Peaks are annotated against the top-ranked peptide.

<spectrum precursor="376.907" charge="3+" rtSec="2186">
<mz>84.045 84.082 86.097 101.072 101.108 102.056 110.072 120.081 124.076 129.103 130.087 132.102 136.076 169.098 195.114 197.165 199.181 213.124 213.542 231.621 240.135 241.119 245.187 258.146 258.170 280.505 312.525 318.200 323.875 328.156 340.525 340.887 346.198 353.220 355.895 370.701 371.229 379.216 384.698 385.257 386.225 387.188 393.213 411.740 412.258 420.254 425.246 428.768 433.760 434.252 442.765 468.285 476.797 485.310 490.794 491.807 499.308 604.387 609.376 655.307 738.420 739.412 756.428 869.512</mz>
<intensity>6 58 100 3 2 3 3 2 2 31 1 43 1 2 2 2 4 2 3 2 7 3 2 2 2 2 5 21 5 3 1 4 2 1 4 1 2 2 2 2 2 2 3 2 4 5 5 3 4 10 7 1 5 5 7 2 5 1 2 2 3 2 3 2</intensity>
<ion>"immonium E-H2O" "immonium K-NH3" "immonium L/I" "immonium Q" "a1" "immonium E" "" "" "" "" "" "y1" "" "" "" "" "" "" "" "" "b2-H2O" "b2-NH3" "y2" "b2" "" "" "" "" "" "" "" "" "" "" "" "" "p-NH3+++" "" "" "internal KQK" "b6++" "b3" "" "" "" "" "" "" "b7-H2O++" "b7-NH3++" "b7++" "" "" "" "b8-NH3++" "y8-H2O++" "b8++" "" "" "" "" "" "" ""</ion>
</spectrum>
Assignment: KEEKQKLIL (more likely than not); or KEKEALGKLL (less likely)
Another sequence also explains some of the peaks.
Neutral mass: 1127.699 Da

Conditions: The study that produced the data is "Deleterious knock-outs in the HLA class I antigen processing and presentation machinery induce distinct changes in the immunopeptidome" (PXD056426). Source organism: Homo sapiens. Recorded for this sample: strain: HAP1; material: cultured cells; extract: HLA class I immunopeptides (W6/32 immunoprecipitation). Data were acquired on peptides that had not been treated with a protease. Fragmentation: HCD; instrument: Q Exactive HF.